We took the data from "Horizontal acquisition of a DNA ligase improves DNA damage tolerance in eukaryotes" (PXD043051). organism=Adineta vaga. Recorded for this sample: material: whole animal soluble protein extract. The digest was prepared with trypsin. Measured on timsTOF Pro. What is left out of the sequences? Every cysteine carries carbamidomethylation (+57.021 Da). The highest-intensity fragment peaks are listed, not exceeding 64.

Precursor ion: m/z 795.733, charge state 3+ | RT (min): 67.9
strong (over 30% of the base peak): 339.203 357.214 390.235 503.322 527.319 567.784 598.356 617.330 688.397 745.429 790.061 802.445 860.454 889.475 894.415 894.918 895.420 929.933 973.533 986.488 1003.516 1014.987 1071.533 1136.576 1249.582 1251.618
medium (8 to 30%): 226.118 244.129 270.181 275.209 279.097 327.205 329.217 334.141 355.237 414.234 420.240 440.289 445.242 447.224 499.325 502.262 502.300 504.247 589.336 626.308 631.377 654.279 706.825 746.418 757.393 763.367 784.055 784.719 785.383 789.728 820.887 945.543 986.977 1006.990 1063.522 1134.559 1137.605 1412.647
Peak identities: {"y2": 275.209, "y3": 390.235, "y4": 503.322, "y5": 631.377, "y6": 688.397, "y7": 802.445, "y8": 889.475, "y8²⁺": 445.242, "y9": 1003.516, "y9²⁺": 502.262, "y10": 1134.559, "y10²⁺": 567.784, "y11": 1249.582, "y12": 1412.647, "y12²⁺": 706.825, "y13²⁺": 763.367, "y14²⁺": 820.887, "y15²⁺": 894.415, "y16²⁺": 929.933, "y17²⁺": 986.488, "y18²⁺": 1014.987, "y19²⁺": 1071.533, "y20³⁺": 757.393, "b2": 244.129, "b3": 357.214, "b4": 414.234, "b5": 527.319, "b6": 598.356, "b7": 745.429, "b8": 860.454, "b9": 973.533, "b11": 1251.618, "b11²⁺": 626.308, "b2-H2O": 226.118, "b3-H2O": 339.203, "a3": 329.217, "a5": 499.325, "a9": 945.543, "precursor-H2O³⁺": 789.728, "precursor-NH3³⁺": 790.061, "internal YD": 279.097, "internal AFD": 334.141, "internal LGLA": 355.237, "internal LAFD": 447.224, "y15²⁺ isotope": 894.918, "y15²⁺ 2nd isotope": 895.420}
Top hit: DKLGLAFDIYDMNSNGQIDKK
Reliability: 99%
Other candidates: none
Chemical formula: C104H165N27O35S; Theoretical neutral mass: 2384.1682 Da; Bonds covered: 19 of 20; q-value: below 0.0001; Neutral mass: 2384.177 Da; Order not fixed by the main ion series: none